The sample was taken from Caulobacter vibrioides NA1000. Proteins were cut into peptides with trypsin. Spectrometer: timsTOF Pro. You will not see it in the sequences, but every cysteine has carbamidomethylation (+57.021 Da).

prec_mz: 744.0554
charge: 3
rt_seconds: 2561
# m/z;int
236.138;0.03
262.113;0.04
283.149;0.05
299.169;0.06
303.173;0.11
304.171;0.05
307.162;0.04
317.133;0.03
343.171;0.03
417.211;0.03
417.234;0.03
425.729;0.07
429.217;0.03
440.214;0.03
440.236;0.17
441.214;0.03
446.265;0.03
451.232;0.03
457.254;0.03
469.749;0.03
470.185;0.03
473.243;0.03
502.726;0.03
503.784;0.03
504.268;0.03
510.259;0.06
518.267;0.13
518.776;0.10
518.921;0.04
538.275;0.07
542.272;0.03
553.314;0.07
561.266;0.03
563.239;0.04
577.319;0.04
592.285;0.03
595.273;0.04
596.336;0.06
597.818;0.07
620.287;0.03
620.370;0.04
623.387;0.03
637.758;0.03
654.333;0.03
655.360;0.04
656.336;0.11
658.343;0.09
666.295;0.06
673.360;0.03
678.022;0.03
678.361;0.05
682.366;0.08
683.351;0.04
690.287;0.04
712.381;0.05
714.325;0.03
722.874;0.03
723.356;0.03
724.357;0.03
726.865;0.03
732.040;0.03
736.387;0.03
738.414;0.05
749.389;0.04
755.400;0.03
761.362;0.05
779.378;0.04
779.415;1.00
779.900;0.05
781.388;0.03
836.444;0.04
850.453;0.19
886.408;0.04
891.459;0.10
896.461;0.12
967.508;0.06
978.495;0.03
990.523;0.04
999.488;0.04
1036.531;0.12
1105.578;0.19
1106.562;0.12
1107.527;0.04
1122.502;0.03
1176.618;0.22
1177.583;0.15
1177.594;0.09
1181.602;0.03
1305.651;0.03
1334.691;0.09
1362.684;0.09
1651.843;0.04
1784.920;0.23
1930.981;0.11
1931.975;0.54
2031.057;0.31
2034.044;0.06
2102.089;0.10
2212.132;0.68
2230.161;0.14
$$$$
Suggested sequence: QAVFNILEHAAWAPELHGAR
How sure: 99%
Mods: none
Molecular formula: C102H152N30O27
Theoretical neutral mass: 2229.1443 Da
Share of listed intensity explained: 57%
Protein: Methyltransferase (CCNA_00227, A0A0H3C429)
Location: 30-49
Taxon: Caulobacter vibrioides
Measured neutral mass: 2229.144 Da
Residues the ladder does not order: N5-I6, L7-E8, H9-A11, G18-R20
Fragment matches: 303.173 y3, 440.236 y4, 553.314 y5, 682.366 y6, 779.415 y7, 850.453 y8, 425.729 y8^2, 1036.531 y9, 518.776 y9^2, 658.343 y12^2, 1784.920 y16, 1931.975 y17, 2031.057 y18, 2102.089 y19, 299.169 b3, 673.360 b6, 597.818 b11^2, 417.211 y8-NH3^2, 510.259 y9-NH3^2, 429.217 b4-NH3, 542.272 b5-H2O, 655.360 b6-H2O, 656.336 b6-NH3, 518.267 b9-NH3^2, 1105.578 b10-H2O, 1106.562 b10-NH3, 1176.618 b11-H2O, 1177.594 b11-NH3, 1362.684 b12-H2O, 2230.161 parent, 451.232 LEHA internal